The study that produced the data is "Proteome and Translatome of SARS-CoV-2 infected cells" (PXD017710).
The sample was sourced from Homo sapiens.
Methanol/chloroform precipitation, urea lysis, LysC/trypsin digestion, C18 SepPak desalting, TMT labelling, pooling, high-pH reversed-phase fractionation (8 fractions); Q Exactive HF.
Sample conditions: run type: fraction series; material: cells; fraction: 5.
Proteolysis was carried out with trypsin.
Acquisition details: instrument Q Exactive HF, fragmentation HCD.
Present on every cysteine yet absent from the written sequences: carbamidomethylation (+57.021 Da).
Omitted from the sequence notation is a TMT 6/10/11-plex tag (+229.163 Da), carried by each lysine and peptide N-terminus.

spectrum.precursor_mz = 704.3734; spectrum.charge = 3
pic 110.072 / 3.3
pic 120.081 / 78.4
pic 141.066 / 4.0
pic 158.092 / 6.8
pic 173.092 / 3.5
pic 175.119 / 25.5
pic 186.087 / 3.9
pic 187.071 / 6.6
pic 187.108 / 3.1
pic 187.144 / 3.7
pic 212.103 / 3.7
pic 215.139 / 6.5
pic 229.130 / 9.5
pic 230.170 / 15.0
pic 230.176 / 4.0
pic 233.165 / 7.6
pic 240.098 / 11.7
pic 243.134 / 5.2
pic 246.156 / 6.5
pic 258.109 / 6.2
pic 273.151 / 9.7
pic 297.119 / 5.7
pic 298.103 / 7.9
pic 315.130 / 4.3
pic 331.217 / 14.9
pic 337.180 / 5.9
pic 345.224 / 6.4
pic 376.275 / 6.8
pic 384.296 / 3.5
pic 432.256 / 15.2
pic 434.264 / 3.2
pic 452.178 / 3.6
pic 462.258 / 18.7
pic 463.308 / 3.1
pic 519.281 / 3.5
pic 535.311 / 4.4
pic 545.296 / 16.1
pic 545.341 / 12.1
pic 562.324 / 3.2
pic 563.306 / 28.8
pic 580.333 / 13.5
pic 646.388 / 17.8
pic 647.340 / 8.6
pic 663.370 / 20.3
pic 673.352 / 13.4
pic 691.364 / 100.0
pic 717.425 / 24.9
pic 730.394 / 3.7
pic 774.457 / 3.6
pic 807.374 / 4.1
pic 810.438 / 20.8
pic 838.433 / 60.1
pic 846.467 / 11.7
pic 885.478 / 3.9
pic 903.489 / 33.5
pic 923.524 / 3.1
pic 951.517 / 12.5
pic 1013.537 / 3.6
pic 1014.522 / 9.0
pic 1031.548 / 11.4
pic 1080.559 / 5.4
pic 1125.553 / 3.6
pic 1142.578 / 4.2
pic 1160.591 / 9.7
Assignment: TMTQFLEQGEATLSVAR
Estimated probability: 99%
Could also be: none found
Mods: only the fixed ones
Bond coverage: 16 of 16
Observed mass: 2110.098 Da
Residues whose order the peaks leave open: none
Assignments:
pic 110.072 / 3.3 "?"
pic 120.081 / 78.4 "immonium F"
pic 141.066 / 4.0 "?"
pic 158.092 / 6.8 "y1-NH3"
pic 173.092 / 3.5 "internal-AT"
pic 175.119 / 25.5 "y1"
pic 186.087 / 3.9 "internal-QG"
pic 187.071 / 6.6 "internal-GE"
pic 187.108 / 3.1 "internal-SV"
pic 187.144 / 3.7 "internal-TL-CO"
pic 212.103 / 3.7 "?"
pic 215.139 / 6.5 "internal-TL"
pic 229.130 / 9.5 "y2-NH3"
pic 230.170 / 15.0 "cleaved tag"
pic 230.176 / 4.0 "?"
pic 233.165 / 7.6 "?"
pic 240.098 / 11.7 "internal-EQ-H2O"
pic 243.134 / 5.2 "internal-LE"
pic 246.156 / 6.5 "y2"
pic 258.109 / 6.2 "internal-EQ"
pic 273.151 / 9.7 "?"
pic 297.119 / 5.7 "internal-EQG-H2O"
pic 298.103 / 7.9 "?"
pic 315.130 / 4.3 "internal-EQG"
pic 331.217 / 14.9 "b1"
pic 337.180 / 5.9 "?"
pic 345.224 / 6.4 "y3"
pic 376.275 / 6.8 "?"
pic 384.296 / 3.5 "?"
pic 432.256 / 15.2 "y4"
pic 434.264 / 3.2 "a2"
pic 452.178 / 3.6 "?"
pic 462.258 / 18.7 "b2"
pic 463.308 / 3.1 "?"
pic 519.281 / 3.5 "?"
pic 535.311 / 4.4 "a3"
pic 545.296 / 16.1 "b3-H2O"
pic 545.341 / 12.1 "y5"
pic 562.324 / 3.2 "?"
pic 563.306 / 28.8 "b3"
pic 580.333 / 13.5 "?"
pic 646.388 / 17.8 "y6"
pic 647.340 / 8.6 "?"
pic 663.370 / 20.3 "a4"
pic 673.352 / 13.4 "b4-H2O"
pic 691.364 / 100.0 "b4"
pic 717.425 / 24.9 "y7"
pic 730.394 / 3.7 "?"
pic 774.457 / 3.6 "?"
pic 807.374 / 4.1 "?"
pic 810.438 / 20.8 "a5"
pic 838.433 / 60.1 "b5"
pic 846.467 / 11.7 "y8"
pic 885.478 / 3.9 "y9-H2O"
pic 903.489 / 33.5 "y9"
pic 923.524 / 3.1 "a6"
pic 951.517 / 12.5 "b6"
pic 1013.537 / 3.6 "y10-H2O"
pic 1014.522 / 9.0 "y10-NH3"
pic 1031.548 / 11.4 "y10"
pic 1080.559 / 5.4 "b7"
pic 1125.553 / 3.6 "?"
pic 1142.578 / 4.2 "y11-H2O"
pic 1160.591 / 9.7 "y11"